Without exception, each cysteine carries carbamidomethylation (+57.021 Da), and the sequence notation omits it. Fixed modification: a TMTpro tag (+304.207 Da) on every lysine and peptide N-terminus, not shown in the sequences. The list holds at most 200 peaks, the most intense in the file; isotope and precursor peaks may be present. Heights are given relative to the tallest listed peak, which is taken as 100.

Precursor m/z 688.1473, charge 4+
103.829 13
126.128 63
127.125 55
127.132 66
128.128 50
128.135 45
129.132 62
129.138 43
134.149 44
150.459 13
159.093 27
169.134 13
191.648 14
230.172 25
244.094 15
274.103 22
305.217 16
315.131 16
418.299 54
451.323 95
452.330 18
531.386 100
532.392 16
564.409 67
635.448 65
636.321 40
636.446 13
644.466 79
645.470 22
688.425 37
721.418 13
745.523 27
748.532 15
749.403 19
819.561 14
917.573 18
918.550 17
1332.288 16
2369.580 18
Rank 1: IIITGDEDVDQDQALALAIK
Conf.: confident
Formula: C109[13C]14H207N25[15N]4O40
Intensity explained: 81%
Backbone bonds with an ion: 10 of 19
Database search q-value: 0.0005
Organism: Mus musculus
Peak assignments:
| m/z | ion |
|---|---|
| 531.386 | b2 |
| 451.323 | y1 |
| 644.466 | b3 |
| 564.409 | y2 |
| 127.132 | tag reporter |
| 635.448 | y3 |
| 126.128 | tag reporter |
| 129.132 | tag reporter |
| 127.125 | tag reporter |
| 418.299 | b1 |
| 128.128 | tag reporter |
| 128.135 | tag reporter |
| 134.149 | tag reporter |
| 129.138 | tag reporter |
| 745.523 | b4 |
| 274.103 | internal-TGD |
| 645.470 | b3 M+1 |
| 452.330 | y1 M+1 |
| 917.573 | b6 |
| 305.217 | tag ion |
| 315.131 | internal-DQA |
| 532.392 | b2 M+1 |
| 244.094 | internal-DQ |
| 748.532 | y4 |
| 819.561 | y5 |
| 636.446 | y3 M+1 |

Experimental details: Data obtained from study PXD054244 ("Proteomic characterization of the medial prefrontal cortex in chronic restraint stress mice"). Organism(s): Mus musculus. The sample: material: medial prefrontal cortex. Digestion of the proteins employed trypsin. MS instrument: Orbitrap Fusion Lumos.